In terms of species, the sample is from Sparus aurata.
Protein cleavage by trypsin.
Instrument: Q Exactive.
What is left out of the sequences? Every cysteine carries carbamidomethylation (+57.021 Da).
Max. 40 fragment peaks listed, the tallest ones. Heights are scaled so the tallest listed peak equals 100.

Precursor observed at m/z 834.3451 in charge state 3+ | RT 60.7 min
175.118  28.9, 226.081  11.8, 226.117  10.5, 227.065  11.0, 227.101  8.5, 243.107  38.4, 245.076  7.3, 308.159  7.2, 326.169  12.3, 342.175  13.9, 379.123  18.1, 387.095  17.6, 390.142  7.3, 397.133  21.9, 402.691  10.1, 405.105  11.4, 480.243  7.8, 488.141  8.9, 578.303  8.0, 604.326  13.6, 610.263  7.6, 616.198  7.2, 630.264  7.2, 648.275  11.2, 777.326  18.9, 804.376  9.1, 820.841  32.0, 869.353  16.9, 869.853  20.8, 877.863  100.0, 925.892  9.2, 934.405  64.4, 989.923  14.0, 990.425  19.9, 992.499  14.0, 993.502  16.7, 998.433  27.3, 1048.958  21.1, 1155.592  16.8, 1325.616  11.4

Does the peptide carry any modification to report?
Negative.

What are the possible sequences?
  EDCTQINSGNYWNDRPCTDR, probability 99%

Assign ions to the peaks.
877.863: y14^2, 934.405: y15^2, 820.841: y13^2, 175.118: y1, 998.433: y16^2, 1048.958: y17^2, 869.853: y14-17^2 M+1, 990.425: y16-17^2 M+1, 777.326: y12^2, 387.095: b3-18, 869.353: y14-17^2, 989.923: y16-17^2, 405.105: b3, 648.275: y5, 227.065: b2-18, 402.691: y6^2, 925.892: y15-17^2, 804.376: y6, 488.141: b4-18, 610.263: y9^2, 390.142: internal CTQ, 245.076: b2, 630.264: y5-18, 616.198: b5-18

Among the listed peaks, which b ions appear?
b2 and b3.

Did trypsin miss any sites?
No missed cleavages.

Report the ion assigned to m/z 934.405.
The peak at m/z 934.405 belongs to y15^2, i.e. the last 15 residues (INSGNYWNDRPCTDR), charge 2+.